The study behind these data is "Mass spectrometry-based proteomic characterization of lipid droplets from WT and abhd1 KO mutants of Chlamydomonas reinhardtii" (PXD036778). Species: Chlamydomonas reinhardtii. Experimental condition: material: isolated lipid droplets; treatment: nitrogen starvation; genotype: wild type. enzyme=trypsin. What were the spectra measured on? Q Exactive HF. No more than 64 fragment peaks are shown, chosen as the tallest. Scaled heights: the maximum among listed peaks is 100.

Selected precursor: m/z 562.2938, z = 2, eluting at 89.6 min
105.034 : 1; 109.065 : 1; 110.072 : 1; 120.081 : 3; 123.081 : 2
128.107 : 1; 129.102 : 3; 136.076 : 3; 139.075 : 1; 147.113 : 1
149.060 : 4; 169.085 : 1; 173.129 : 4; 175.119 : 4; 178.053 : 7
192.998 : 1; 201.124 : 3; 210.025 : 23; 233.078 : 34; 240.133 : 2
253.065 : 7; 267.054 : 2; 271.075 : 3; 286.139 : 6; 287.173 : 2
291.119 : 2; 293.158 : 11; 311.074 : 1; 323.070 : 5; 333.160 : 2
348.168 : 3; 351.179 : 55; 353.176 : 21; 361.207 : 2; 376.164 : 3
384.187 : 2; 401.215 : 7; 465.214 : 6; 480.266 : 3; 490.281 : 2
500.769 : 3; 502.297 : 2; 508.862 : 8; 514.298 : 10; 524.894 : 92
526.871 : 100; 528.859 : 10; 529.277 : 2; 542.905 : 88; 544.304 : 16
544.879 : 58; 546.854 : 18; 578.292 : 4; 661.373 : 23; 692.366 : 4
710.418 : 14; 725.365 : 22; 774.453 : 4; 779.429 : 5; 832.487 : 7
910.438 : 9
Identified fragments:
147.113  y1 +K
465.214  y4 +NM(ox)G
578.292  y5 +L
725.365  y6 +F
286.139  b3 +GDI
129.102  y1-H2O
287.173  y3-CH4SO
333.160  y3-H2O
401.215  y4-CH4SO
514.298  y5-CH4SO
774.453  y7-CH4SO
120.081  imm F
First choice: GDILFLNM(ox)GK
P(correct): 0.90
Lower-ranked matches: -
Elemental formula: C50H82N12O15S
Precursor mass error: -1.1 ppm
Bonds covered: 5 of 9
Source protein: Signal peptidase complex catalytic subunit SEC11 (CHLRE_09g406800v5, A0A2K3DFC2)
Location: 66-75
Protein's organism: Chlamydomonas reinhardtii